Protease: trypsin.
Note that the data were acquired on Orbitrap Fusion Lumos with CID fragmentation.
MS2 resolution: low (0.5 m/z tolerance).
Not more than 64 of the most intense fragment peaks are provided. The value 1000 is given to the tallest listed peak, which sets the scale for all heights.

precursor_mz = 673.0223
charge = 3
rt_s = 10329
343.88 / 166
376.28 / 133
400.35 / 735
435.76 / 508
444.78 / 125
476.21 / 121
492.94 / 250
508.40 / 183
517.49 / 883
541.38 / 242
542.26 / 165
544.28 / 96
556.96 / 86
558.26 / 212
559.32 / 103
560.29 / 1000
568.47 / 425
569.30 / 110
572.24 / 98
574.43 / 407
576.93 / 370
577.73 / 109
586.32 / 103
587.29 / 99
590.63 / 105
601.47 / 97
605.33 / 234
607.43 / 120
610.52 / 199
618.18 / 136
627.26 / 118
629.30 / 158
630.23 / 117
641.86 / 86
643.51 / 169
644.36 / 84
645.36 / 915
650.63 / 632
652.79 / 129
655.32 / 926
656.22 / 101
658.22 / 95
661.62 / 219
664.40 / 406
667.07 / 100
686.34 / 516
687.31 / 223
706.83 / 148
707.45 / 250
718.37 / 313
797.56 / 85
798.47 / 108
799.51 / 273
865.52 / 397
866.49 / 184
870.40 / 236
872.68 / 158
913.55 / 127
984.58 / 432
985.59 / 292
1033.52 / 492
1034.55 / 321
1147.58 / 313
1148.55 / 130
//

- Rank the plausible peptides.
  [TMT6plex]-NDVQIANPAFIEDSVR - secure

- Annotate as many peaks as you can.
    476.21 y(4)
  605.33 y(5)
  718.37 y(6)
  865.52 y(7)
  1033.52 y(9)
  517.49 y(9)++
  1147.58 y(10)
  574.43 y(10)++
  558.26 b(3)
  686.34 b(4)
  799.51 b(5)
  870.40 b(6)
  984.58 b(7)
  576.93 b(9)++
  650.63 b(10)++
  706.83 b(11)++
  872.68 b(14)++
  541.38 b(8)++ or b(3)-NH3
  559.32 b(3) isotope
  687.31 b(4) isotope
  866.49 y(7) isotope
  985.59 b(7) isotope
  1034.55 y(9) isotope
  1148.55 y(10) isotope

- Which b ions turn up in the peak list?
  b3, b4, b5, b6, b7, b9, b10, b11 and b14.

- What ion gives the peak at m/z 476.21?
  That peak, m/z 476.21, is y(4): the last 4 residues (DSVR), charge 1+.